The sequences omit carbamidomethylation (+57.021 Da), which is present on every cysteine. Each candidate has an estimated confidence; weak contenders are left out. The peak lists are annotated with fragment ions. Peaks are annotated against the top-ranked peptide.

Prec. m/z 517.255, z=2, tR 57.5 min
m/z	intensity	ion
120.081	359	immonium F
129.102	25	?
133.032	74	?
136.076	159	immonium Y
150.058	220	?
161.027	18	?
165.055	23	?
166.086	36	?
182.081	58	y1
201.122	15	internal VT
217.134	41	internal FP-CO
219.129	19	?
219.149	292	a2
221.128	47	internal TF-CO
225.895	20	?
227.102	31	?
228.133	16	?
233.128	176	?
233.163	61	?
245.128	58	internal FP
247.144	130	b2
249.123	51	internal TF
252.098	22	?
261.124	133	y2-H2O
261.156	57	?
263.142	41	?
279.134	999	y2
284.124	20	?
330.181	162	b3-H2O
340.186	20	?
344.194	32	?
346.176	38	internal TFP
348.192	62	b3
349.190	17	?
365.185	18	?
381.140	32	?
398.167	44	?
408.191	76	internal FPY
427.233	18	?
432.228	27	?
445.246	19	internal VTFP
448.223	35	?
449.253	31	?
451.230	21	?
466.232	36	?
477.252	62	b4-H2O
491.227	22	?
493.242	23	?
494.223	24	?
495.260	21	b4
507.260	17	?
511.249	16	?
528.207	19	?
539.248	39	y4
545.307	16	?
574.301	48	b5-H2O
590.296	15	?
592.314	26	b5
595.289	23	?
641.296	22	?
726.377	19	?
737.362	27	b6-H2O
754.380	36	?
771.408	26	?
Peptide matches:
1. FVTFPYPY (99%)
Modifications: none
Elemental formula: C55H68N8O12
Calculated monoisotopic mass: 1032.4957 Da
Explained intensity: 67%
Cleavages seen: 6 of 7
Protein's organism: Homo sapiens
Measured neutral mass: 1032.495 Da

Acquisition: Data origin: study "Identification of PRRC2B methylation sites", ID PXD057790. Sample: Homo sapiens. The study asks whether arginines in the RG-rich regions of the human RNA-binding protein PRRC2B are methylated. HA-tagged PRRC2B was immunoprecipitated from transfected HEK 293T cells, digested with chymotrypsin and analysed by LC-MS/MS to map methylated arginines. Experimental condition: strain: HEK 293T; extract: chymotrypsin digest. Protein cleavage by chymotrypsin. Instrument: Q Exactive, HCD.